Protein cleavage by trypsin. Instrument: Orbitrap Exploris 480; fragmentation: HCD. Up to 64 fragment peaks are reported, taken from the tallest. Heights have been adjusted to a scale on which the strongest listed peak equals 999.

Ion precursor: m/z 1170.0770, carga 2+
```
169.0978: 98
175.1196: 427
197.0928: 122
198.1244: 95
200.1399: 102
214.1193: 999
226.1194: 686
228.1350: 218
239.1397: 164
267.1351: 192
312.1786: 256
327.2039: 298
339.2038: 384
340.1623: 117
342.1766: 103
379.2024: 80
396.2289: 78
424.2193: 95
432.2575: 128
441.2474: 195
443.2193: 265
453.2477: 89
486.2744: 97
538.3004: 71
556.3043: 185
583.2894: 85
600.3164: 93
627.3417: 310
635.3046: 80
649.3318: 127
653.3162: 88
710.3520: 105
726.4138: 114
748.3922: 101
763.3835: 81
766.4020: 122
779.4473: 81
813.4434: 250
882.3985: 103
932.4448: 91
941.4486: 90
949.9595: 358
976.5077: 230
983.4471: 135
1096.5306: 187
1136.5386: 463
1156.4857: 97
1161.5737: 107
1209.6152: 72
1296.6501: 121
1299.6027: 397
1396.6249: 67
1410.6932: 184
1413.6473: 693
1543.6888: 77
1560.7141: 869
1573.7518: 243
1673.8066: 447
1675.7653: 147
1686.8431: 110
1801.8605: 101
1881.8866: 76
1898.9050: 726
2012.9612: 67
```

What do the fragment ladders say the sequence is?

Taking the precursor at m/z 1170.0770 with its charge of 2+, we get a neutral mass of 2338.139 Da.

y ladder, read from the C-terminal end, beginning with water plus a proton (19.018):
y1 175.1196: +156.1018 = R
y2 312.1786: +137.0590 = H
y3 443.2193: +131.0407 = M
y4 556.3043: +113.0850 = L/I
y5 627.3417: +71.0374 = A
y6 726.4138: +99.0721 = V
y7 813.4434: +87.0296 = S
y8 976.5077: +163.0643 = Y
y9 1136.5386: +160.0309 = C(+57.02)
y10 1299.6027: +163.0641 = Y
y11 1413.6473: +114.0446 = N
y12 1560.7141: +147.0668 = F
y13 1673.8066: +113.0925 = L/I
y14 1801.8605: +128.0539 = Q
y15 1898.9050: +97.0445 = P
y16 2012.9612: +114.0562 = N
Beyond the last y ion, up to the whole peptide (MH+): 326.19 = a gap of unknown composition

From a start of one proton (1.007), the b ions read from the N-terminal end:
b2 214.1193: +213.1120 = possibly G + R, or N + V (order not shown)
b3 327.2039: +113.0846 = L/I
b4 441.2474: +114.0435 = N
b5 538.3004: +97.0530 = P
b7 779.4473: +241.1469 = possibly L/I + Q (order not shown)

Result: (213.1120 Da)LNPQLFNYC[+57.0215]YSVALMHR, incomplete where a mass is shown. I and L are not distinguished.

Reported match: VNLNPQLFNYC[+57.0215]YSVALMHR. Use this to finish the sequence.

213.1120: VN, 213.111 by calculation
Its calculated mass is 2338.135 Da, and the precursor gives 2338.139.

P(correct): 99%
Marked peaks: b2 (214.1193) | y12 (1560.7141) | y15 (1898.9050) | y11 (1413.6473) | internal-PQ (226.1194) | y9 (1136.5386) | y13 (1673.8066) | y1 (175.1196) | y10 (1299.6027) | internal-PQL (339.2038) | y15++ (949.9595) | y5 (627.3417) | b3 (327.2039) | y3 (443.2193) | y2 (312.1786) | y7 (813.4434) | y8 (976.5077) | internal-NL (228.1350) | b4 (441.2474) | y4 (556.3043) | b6-NH3 (649.3318) | b2-NH3 (197.0928) | internal-NPQ (340.1623) | y6 (726.4138) | parent-NH3++ (1161.5737) | internal-NLN (342.1766) | internal-NL-CO (200.1399) | y14 (1801.8605) | internal-PQLF (486.2744) | b4-NH3 (424.2193) | internal-PQ-CO (198.1244) | internal-PQLFN (600.3164) | y15-NH3++ (941.4486) | internal-LNPQ (453.2477) | b7 (779.4473) | internal-PQLFNY (763.3835) | y12-NH3 (1543.6888) | y15-NH3 (1881.8866) | b5 (538.3004) | y16 (2012.9612) | y11-NH3 (1396.6249)